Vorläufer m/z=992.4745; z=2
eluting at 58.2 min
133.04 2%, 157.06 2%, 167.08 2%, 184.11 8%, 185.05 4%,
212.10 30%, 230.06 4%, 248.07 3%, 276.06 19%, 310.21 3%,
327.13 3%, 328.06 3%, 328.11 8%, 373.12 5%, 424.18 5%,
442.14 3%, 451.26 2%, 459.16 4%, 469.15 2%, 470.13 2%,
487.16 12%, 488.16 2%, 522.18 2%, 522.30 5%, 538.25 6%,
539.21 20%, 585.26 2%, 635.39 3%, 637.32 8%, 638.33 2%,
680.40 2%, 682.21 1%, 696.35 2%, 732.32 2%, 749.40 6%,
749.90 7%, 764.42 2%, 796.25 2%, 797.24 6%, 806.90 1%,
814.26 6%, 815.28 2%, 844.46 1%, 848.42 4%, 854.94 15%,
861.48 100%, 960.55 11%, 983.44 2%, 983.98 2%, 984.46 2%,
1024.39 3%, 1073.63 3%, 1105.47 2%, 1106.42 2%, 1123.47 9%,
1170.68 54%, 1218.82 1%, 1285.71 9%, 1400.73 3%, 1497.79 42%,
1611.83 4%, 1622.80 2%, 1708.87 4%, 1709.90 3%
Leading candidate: C(+57.02)DPNPDDPLVPEIARIY - high
Mods: carbamidomethylation on C1
Molecular formula: C87H134N22O29S
Theoretical neutral mass: 1982.9408 Da
Mass error: -3.2 ppm
What each peak is: 133.04 [a1], 184.11 [PN-28 internal], 212.10 [PN internal], 248.07 [a2], 276.06 [b2], 310.21 [PLV internal], 327.13 [DPN internal], 328.11 [PDD internal], 373.12 [b3], 424.18 [DPNP internal], 451.26 [y3], 459.16 [a4], 469.15 [b4-18], 470.13 [b4-17], 487.16 [b4], 522.30 [y4], 538.25 [PDDPL internal], 539.21 [PNPDD internal], 635.39 [y5], 637.32 [PDDPLV internal], 680.40 [PEIARI internal], 682.21 [b6-17], 749.40 [y13^2], 749.90 [y13^2+i], 796.25 [b7-18], 797.24 [b7-17], 814.26 [b7], 854.94 [y15^2], 861.48 [y7], 960.55 [y8], 1024.39 [b9], 1073.63 [y9], 1105.47 [b10-18], 1123.47 [b10], 1170.68 [y10], 1285.71 [y11], 1400.73 [y12], 1497.79 [y13], 1611.83 [y14], 1708.87 [y15]

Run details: The specimen is from Homo sapiens. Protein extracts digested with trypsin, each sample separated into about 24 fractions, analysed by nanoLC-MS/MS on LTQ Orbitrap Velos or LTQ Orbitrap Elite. Fragmentation type: HCD.